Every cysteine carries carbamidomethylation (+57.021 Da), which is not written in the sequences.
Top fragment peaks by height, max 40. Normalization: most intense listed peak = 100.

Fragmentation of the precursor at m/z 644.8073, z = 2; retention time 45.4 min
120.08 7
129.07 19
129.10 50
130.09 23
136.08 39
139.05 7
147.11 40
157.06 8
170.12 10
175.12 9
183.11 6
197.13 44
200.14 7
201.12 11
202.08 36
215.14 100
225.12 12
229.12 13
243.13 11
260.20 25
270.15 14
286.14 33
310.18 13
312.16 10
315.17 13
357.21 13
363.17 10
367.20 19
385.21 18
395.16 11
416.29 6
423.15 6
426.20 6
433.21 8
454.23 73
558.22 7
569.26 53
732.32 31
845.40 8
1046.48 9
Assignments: 147.11 y1; 310.18 y2; 367.20 y3; 454.23 y4; 569.26 y5; 732.32 y6; 845.40 y7; 1046.48 y9; 243.13 b2; 129.10 y1-H2O; 130.09 y1-NH3; 225.12 b2-H2O; 312.16 b3-H2O; 426.20 b4-H2O; 215.14 a2; 183.11 int IS-H2O; 201.12 int IS; 202.08 int SN; 315.17 int ISN; 423.15 int YDSG; 136.08 Imm-Y
Proposed sequence: EISNLYDSGYK
Estimated probability: 99%
Competing matches: none
Backbone bonds with an ion: 8 of 10
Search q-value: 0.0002
Taxon: Treponema denticola
Observed mass: 1287.600 Da

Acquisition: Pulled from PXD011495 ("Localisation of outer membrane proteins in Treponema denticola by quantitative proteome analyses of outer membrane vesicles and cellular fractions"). Sample organism: Treponema denticola ATCC 35405. Experimental condition: strain: ATCC 35405. The enzyme used for digestion was trypsin. For these measurements the instrument was Q Exactive.